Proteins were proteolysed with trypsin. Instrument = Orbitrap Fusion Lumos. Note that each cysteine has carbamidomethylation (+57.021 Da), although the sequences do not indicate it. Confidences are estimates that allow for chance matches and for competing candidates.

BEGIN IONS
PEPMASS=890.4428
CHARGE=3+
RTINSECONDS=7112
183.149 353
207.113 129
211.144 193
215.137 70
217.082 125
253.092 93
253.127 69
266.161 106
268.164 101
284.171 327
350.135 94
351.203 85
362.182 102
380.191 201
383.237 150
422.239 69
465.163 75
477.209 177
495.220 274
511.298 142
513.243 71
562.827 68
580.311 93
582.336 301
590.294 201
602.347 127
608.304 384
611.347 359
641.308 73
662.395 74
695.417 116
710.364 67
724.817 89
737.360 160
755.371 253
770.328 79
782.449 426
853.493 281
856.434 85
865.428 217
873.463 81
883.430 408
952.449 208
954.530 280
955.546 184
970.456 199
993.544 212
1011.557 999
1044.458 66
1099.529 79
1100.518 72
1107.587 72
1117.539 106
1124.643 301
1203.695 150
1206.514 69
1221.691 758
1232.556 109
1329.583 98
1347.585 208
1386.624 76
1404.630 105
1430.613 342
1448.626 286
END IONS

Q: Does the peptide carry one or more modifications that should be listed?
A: No modification to report.

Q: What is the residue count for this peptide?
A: The peptide has 24 residues.

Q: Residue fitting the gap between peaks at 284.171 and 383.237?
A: It works out to 99.066, which fits valine (V) (residue mass 99.068).

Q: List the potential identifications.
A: EIHDLFQSFDDTPLGTASLAQVHK (confidence 99%)

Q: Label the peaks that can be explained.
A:
internal-PL-CO 183.149
internal-PL 211.144
a2 215.137
internal-DT 217.082
internal-HD 253.092
y2-H2O 266.161
internal-PLG 268.164
y2 284.171
internal-SFD 350.135
b3-H2O 362.182
b3 380.191
y3 383.237
internal-SFDD 465.163
b4-H2O 477.209
b4 495.220
y4 511.298
internal-HDLF 513.243
y11(2+) 562.827
a5 580.311
y5 582.336
b5-H2O 590.294
y12-H2O(2+) 602.347
b5 608.304
y12(2+) 611.347
y6 695.417
b12(2+) 724.817
b6-H2O 737.360
b6 755.371
y7 782.449
y8 853.493
b7-H2O 865.428
b7 883.430
b8-H2O 952.449
y9 954.530
b8 970.456
y10-H2O 993.544
y10 1011.557
b9-H2O 1099.529
b9-NH3 1100.518
b9 1117.539
y11 1124.643
y12-H2O 1203.695
y12 1221.691
b10 1232.556
b11-H2O 1329.583
b11 1347.585
b12-H2O 1430.613
b12 1448.626

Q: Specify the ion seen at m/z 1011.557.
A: m/z 1011.557 is due to y10, that is, the last 10 residues (GTASLAQVHK), charge 1+.